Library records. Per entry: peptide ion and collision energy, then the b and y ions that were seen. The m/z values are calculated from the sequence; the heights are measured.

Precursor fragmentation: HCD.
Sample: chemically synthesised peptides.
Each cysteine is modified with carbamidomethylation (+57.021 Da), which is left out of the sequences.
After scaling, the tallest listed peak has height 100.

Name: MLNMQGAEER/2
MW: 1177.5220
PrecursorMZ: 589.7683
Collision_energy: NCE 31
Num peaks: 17
175.12 10 y1
245.13 27 b2
304.16 14 y2
345.16 2 y6²⁺
359.17 42 b3
410.68 2 y7²⁺
433.20 6 y3
467.71 3 y8²⁺
490.22 4 b4
504.24 7 y4
524.25 2 y9²⁺
561.26 70 y5
618.27 1 b5
689.32 52 y6
820.36 43 y7
934.40 100 y8
1047.49 13 y9

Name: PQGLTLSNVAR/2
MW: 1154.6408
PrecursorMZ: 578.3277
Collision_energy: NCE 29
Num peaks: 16
175.12 5 y1
226.12 46 b2
246.16 4 y2
283.14 18 b3
345.22 1 y3
396.22 11 b4
459.27 4 y4
497.27 3 b5
529.80 6 y10²⁺
546.30 20 y5
610.36 1 b6
659.38 20 y6
760.43 44 y7
873.52 11 y8
930.54 100 y9
1058.60 19 y10

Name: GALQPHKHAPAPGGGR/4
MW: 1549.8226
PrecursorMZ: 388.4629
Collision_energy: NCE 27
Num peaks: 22
129.07 18 b2
175.12 5 y1
222.12 80 y5²⁺
242.15 38 b3
289.16 16 y3
306.17 8 y7²⁺
341.69 5 y8²⁺
346.18 100 y4
370.21 20 b11³⁺
370.21 20 b4
394.55 19 y12³⁺
443.24 68 y5
470.76 9 b9²⁺
474.26 6 y10²⁺
474.93 12 y14³⁺
514.27 5 y6
519.29 5 b10²⁺
554.80 28 b11²⁺
591.32 50 y12²⁺
611.33 18 y7
682.36 8 y8
819.42 11 y9

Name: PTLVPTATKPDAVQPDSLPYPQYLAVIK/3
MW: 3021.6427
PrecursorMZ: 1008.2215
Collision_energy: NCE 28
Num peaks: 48
147.11 3 y1
199.11 20 b2
260.20 4 y2
312.19 100 b3
359.27 4 y3
411.26 90 b4
430.30 5 y4
466.28 10 y8²⁺
508.31 3 b5
543.39 4 y5
547.82 1 y9²⁺
596.34 14 y10²⁺
596.83 8 b12²⁺
609.36 2 b6
646.37 1 b13²⁺
652.88 4 y11²⁺
680.40 4 b7
696.40 2 y12²⁺
706.45 3 y6
710.40 8 b14²⁺
781.45 3 b8
802.44 13 y14²⁺
816.44 2 b16²⁺
859.95 5 b17²⁺
866.47 2 y15²⁺
909.54 4 b9
916.49 5 b18²⁺
931.56 30 y8
1046.55 4 b20²⁺
1057.56 2 y19²⁺
1094.62 5 y9
1121.61 3 y20²⁺
1121.62 3 b11
1172.13 2 y21²⁺
1191.68 82 y10
1192.66 45 b12
1207.65 2 y22²⁺
1258.18 2 y23²⁺
1291.73 8 b13
1304.76 4 y11
1306.70 90 y24²⁺
1356.24 6 y25²⁺
1391.79 7 y12
1419.78 14 b14
1506.82 2 y13
1603.87 23 y14
1731.93 1 y15
1831.98 2 b18

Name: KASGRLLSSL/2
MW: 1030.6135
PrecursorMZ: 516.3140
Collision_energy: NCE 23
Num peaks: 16
132.10 7 y1
200.14 15 b2
219.13 13 y2
287.17 2 b3
306.17 8 y3
363.73 13 b7²⁺
407.25 19 b8²⁺
450.77 31 b9²⁺
500.29 1 b5
613.38 3 b6
726.46 13 b7
745.46 5 y7
813.49 6 b8
832.49 68 y8
900.53 2 b9
903.53 100 y9

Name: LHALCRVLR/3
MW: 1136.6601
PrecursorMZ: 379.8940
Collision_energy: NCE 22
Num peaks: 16
175.12 2 y1
194.14 1 y3²⁺
251.15 29 b2
272.19 1 y4²⁺
288.20 1 y2
322.19 2 b3
352.21 1 y5²⁺
376.21 1 b6²⁺
387.27 1 y3
408.75 8 y6²⁺
425.74 1 b7²⁺
435.27 1 b4
444.27 100 y7²⁺
482.28 1 b8²⁺
512.80 20 y8²⁺
850.47 1 b7

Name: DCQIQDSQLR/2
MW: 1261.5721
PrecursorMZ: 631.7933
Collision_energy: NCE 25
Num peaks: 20
175.12 9 y1
276.06 36 b2
288.20 8 y2
373.69 2 y6²⁺
404.12 58 b3
416.26 5 y3
430.24 1 y7²⁺
494.26 9 y8²⁺
503.29 19 y4
517.21 25 b4
574.28 6 y9²⁺
618.32 37 y5
645.27 3 b5
746.38 100 y6
760.29 2 b6
847.33 1 b7
859.46 56 y7
975.38 1 b8
987.52 32 y8
1088.47 2 b9

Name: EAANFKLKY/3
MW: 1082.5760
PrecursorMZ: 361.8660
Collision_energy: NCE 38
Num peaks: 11
182.08 82 y1
201.09 2 b2
310.18 100 y2
349.72 17 y5²⁺
406.74 10 y6²⁺
423.26 37 y3
442.26 8 y7²⁺
551.36 43 y4
698.42 27 y5
812.47 6 y6
883.50 1 y7

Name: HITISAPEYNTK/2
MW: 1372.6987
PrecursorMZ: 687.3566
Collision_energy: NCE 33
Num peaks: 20
147.11 8 y1
248.16 15 y2
251.15 100 b2
352.20 13 b3
360.71 1 b7²⁺
362.20 17 y3
465.28 5 b4
525.27 25 y4
552.31 3 b5
623.35 10 b6
654.31 3 y5
751.36 67 y6
822.40 17 y7
849.45 10 b8
909.43 28 y8
1012.51 3 b9
1022.52 11 y9
1123.56 58 y10
1126.55 2 b10
1236.65 8 y11

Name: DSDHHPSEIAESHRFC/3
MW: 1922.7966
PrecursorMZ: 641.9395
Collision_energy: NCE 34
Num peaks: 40
179.05 43 y1
203.07 7 b2
296.61 2 b5²⁺
310.14 21 y4²⁺
326.12 12 y2
345.14 3 b6²⁺
353.66 33 y5²⁺
388.65 32 b7²⁺
418.18 11 y6²⁺
453.17 95 b8²⁺
455.15 48 b4
482.22 33 y3
509.71 33 b9²⁺
510.24 22 y8²⁺
545.23 15 b10²⁺
574.76 4 y9²⁺
592.21 81 b5
609.75 5 b11²⁺
618.28 7 y10²⁺
619.28 45 y4
653.27 2 b12²⁺
666.80 41 y11²⁺
689.26 8 b6
706.31 89 y5
735.33 11 y12²⁺
776.30 4 b7
799.85 3 b14²⁺
803.86 2 y13²⁺
835.35 75 y6
861.38 2 y14²⁺
873.38 1 b15²⁺
905.34 45 b8
906.39 100 y7
1018.42 8 b9
1019.47 19 y8
1089.46 5 b10
1148.52 8 y9
1218.50 4 b11
1235.55 9 y10
1332.60 9 y11